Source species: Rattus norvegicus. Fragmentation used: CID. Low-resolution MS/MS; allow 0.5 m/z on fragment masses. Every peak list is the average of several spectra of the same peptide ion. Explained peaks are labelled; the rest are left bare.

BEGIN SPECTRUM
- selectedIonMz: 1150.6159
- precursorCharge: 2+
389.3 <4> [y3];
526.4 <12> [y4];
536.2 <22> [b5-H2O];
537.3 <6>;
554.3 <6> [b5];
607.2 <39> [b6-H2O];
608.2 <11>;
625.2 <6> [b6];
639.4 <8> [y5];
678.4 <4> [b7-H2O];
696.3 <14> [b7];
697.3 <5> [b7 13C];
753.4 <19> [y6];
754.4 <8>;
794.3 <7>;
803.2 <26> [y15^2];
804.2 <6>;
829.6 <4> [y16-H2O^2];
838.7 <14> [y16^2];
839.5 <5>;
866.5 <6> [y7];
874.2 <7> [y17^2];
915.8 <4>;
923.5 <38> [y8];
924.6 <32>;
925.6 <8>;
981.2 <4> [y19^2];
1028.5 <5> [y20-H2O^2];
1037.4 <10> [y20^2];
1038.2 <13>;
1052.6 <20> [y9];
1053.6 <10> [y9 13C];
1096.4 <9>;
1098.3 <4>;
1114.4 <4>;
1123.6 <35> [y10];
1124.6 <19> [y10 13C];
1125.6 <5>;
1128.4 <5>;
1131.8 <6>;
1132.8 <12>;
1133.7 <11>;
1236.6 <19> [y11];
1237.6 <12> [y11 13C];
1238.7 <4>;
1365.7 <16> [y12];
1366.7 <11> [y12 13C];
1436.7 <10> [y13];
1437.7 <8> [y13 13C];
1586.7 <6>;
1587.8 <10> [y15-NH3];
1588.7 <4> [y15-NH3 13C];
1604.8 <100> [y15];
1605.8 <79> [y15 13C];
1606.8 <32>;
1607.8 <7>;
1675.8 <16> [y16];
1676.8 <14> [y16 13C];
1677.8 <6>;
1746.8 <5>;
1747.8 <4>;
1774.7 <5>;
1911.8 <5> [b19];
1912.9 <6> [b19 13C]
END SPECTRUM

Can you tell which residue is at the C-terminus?
Arginine, R.

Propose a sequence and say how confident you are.
Q(pyro)DLLTAAPAAEIAEGLNLHTIR
Estimated confidence: confident, 99%
Could also be: none in contention

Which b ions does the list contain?
b5, b6, b7 and b19.

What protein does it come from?
ADP-ribosylation factor-like protein 3 (Arl3, P37996), residues 128 to 149.